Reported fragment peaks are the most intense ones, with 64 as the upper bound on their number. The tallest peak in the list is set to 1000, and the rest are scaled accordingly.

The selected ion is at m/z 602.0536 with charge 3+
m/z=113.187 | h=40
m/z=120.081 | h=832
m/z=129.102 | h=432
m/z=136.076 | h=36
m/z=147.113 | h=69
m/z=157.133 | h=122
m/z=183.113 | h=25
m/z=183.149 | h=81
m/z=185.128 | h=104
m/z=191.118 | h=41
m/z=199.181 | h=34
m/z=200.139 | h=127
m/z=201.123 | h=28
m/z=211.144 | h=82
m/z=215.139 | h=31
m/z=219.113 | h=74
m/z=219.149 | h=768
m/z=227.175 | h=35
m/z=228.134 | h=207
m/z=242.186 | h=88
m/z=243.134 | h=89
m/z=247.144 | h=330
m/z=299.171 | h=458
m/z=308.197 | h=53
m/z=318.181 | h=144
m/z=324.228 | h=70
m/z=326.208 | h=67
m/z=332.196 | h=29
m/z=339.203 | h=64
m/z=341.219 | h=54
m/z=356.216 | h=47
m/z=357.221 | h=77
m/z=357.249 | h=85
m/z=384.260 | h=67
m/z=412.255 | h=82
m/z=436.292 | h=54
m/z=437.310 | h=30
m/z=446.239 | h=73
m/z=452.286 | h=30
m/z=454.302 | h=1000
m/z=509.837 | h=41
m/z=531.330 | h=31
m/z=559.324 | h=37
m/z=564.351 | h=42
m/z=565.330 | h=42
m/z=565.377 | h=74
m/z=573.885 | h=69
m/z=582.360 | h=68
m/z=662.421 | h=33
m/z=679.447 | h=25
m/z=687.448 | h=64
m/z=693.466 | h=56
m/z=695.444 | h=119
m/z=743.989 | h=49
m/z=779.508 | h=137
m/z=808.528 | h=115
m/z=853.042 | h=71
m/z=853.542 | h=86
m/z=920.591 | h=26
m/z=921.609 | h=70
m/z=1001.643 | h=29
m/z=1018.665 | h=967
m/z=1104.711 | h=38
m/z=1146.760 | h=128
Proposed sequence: VFAINLKPLLLQPPIK
Probability: 0.99
Calculated monoisotopic mass: 1803.1386 Da
Mass error: +0.2 ppm
Intensity explained: 90%
Cleavages seen: 13 of 15
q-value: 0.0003
Measured neutral mass: 1803.139 Da
Peak labels: y1 147.113, y3 357.249, y4 454.302, y5 582.360, y6 695.444, y7 808.528, y8 921.609, y9 1018.665, y9^2 509.837, y10 1146.760, y10^2 573.885, y12^2 687.448, y13^2 743.989, y14^2 779.508, y15^2 853.042, b2 247.144, b3 318.181, y1-H2O 129.102, y2-H2O 242.186, y4-H2O 436.292, y5-NH3 565.330, y9-NH3 1001.643, a2 219.149, AI-CO internal 157.133, PL-CO internal 183.149, AI internal 185.128, FA-CO internal 191.118, LL-CO internal 199.181, IN-CO internal 200.139, PL internal 211.144, FA internal 219.113, LL internal 227.175, IN internal 228.134, AIN internal 299.171, PPI internal 308.197, PLL internal 324.228, FAI internal 332.196, LQP internal 339.203, INL internal 341.219, AINL internal 412.255, PLLL internal 437.310, FAIN internal 446.239, LLQP internal 452.286, PLLLQP internal 662.421, imm. F 120.081, y15^2 13C 853.542

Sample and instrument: Protease used: trypsin. Acquisition details: instrument Orbitrap Exploris 480, fragmentation HCD.